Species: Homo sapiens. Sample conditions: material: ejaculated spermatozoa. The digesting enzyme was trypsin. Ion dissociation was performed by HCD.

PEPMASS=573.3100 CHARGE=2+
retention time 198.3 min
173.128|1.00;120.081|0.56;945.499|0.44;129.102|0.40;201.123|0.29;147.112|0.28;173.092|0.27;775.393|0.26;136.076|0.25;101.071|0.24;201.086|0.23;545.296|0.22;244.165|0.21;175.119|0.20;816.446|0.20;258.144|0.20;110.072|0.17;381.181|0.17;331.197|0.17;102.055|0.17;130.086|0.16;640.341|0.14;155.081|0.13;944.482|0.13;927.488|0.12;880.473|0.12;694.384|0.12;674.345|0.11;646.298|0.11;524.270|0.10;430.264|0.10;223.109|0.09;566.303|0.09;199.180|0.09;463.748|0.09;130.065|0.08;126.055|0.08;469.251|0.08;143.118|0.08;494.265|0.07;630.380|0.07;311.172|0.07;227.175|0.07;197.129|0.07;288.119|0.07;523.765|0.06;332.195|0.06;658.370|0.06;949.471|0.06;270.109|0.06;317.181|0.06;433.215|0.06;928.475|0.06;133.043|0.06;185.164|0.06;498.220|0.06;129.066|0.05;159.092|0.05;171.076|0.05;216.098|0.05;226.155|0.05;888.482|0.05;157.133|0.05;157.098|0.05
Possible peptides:
1) SLQ[Deamidated]SALDVSPK | 0.75
2) SLQSALDVSPK at M+1 | 0.15
Source protein: Serine/threonine-protein kinase VRK3 (VRK3, Q8IV63); Protein's organism: Homo sapiens
Annotation for the leading candidate:
| m/z | ion |
|---|---|
| 129.102 | y1-H2O |
| 130.086 | y1-NH3 |
| 147.112 | y1 |
| 173.128 | a2 |
| 201.123 | b2 |
| 226.155 | y2-H2O |
| 244.165 | y2 |
| 270.109 | int Q[Deamidated]SA-H2O |
| 288.119 | int Q[Deamidated]SA |
| 331.197 | y3 |
| 430.264 | y4 |
| 545.296 | y5 |
| 658.370 | y6 |
| 816.446 | y8 |
| 927.488 | y9-H2O |